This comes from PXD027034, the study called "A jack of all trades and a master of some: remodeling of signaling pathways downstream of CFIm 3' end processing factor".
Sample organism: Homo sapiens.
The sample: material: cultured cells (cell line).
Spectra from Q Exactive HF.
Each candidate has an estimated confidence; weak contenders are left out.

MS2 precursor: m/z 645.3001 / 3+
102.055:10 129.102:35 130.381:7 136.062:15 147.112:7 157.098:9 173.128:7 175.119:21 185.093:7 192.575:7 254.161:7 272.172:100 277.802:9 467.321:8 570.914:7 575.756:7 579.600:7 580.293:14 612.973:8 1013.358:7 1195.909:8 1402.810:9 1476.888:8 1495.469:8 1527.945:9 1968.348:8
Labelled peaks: none
Top candidate: unassigned
Measured neutral mass: 1932.878 Da